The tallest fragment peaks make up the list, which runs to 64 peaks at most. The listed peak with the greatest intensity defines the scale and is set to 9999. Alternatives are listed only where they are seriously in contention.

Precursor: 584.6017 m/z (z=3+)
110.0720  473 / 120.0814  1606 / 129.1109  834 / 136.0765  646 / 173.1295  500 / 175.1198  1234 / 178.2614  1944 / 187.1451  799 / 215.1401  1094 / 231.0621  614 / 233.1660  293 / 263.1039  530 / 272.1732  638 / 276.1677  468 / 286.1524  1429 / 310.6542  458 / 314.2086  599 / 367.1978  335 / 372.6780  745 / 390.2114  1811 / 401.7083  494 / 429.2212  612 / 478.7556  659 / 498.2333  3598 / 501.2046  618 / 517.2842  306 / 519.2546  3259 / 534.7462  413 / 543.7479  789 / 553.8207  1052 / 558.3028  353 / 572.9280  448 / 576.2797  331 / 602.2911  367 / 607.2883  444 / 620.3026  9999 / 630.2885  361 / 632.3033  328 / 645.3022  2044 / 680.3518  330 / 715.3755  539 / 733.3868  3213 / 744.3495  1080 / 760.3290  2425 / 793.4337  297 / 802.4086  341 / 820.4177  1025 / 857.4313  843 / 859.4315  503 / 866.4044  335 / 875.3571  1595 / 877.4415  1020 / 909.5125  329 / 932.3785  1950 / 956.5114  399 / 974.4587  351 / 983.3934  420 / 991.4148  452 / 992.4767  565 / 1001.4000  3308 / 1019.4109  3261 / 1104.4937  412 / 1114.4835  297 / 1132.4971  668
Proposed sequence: REPDFDDGSLTENTR - confident
Modified residues: none
Elemental formula: C71H110N22O30
Theoretical neutral mass: 1750.7758 Da
Intensity explained: 76%
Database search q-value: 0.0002
Neutral mass: 1750.783 Da
Ion assignments: [(175.1198, "y1"), (276.1677, "y2"), (390.2114, "y3"), (519.2546, "y4"), (620.3026, "y5"), (310.6542, "y5^2"), (733.3868, "y6"), (367.1978, "y6^2"), (820.4177, "y7"), (877.4415, "y8"), (992.4767, "y9"), (286.1524, "b2"), (498.2333, "b4"), (645.3022, "b5"), (760.3290, "b6"), (875.3571, "b7"), (932.3785, "b8"), (1019.4109, "b9"), (1132.4971, "b10"), (602.2911, "y5-H2O"), (715.3755, "y6-H2O"), (802.4086, "y7-H2O"), (401.7083, "y7-H2O^2"), (859.4315, "y8-H2O"), (974.4587, "y9-H2O"), (1001.4000, "b9-H2O"), (501.2046, "b9-H2O^2"), (1114.4835, "b10-H2O"), (991.4148, "a9"), (1104.4937, "a10"), (187.1451, "int LT-CO"), (215.1401, "int LT"), (231.0621, "int DD"), (263.1039, "int DF"), (120.0814, "imm F")]

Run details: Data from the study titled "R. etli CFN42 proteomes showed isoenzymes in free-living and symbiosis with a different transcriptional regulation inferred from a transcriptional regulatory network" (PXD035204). The origin of the sample is Rhizobium etli CFN 42. Sample details: strain: CFN42; material: bacteroids from root nodules; setting: symbiosis with Phaseolus vulgaris; time: 18 days post-inoculation. Cleaved with trypsin. Which instrument and fragmentation? LTQ and HCD.